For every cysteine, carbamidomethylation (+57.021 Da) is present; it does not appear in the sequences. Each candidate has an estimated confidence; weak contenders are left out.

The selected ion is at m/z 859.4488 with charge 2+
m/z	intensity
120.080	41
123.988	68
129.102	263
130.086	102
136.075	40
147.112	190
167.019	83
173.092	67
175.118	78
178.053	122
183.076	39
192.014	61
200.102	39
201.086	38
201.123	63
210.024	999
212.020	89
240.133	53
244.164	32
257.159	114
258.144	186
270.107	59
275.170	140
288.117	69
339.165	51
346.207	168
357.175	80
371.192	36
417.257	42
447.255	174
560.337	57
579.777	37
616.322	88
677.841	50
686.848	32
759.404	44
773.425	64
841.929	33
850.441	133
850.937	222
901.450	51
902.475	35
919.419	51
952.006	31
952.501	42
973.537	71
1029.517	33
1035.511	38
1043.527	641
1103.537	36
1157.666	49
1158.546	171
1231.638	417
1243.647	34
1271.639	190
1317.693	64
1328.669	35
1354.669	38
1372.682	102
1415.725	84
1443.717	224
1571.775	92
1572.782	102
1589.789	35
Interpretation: EASLCALRQEITAQK
ID confidence: 0.99
Modifications: only the fixed ones; Theoretical neutral mass: 1716.8829 Da; Precursor mass error: +0.1 ppm; Intensity explained: 52%; Cleavages seen: 12 of 14; Neutral mass: 1716.883 Da
Interpreted peaks:
m/z 129.10: y1-H2O
m/z 130.09: y1-NH3
m/z 147.11: y1
m/z 173.09: a2
m/z 183.08: b2-H2O
m/z 200.10: int AQ
m/z 201.09: b2
m/z 201.12: int SL
m/z 257.16: y2-H2O
m/z 258.14: y2-NH3
m/z 270.11: b3-H2O
m/z 275.17: y2
m/z 288.12: b3
m/z 346.21: y3
m/z 371.19: int QEI
m/z 447.26: y4
m/z 560.34: y5
m/z 579.78: b10++
m/z 677.84: b12-H2O++
m/z 686.85: b12++
m/z 759.40: y13++
m/z 850.44: precursor-H2O++
m/z 850.94: precursor-NH3++
m/z 901.45: b8
m/z 973.54: y8
m/z 1029.52: b9
m/z 1157.67: y10
m/z 1158.55: b10
m/z 1243.65: a11
m/z 1271.64: b11
m/z 1317.69: y11
m/z 1354.67: b12-H2O
m/z 1372.68: b12
m/z 1415.73: a13
m/z 1443.72: b13
m/z 1571.78: b14
m/z 1572.78: b14 M+1

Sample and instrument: The sample was taken from Mus musculus. Experimental condition: strain: E14TG2a embryonic stem cells; material: nuclear extract; genotype: control (no tagged E2F6); treatment: anti-HA immunoprecipitation. The spectra were recorded on Q Exactive Plus.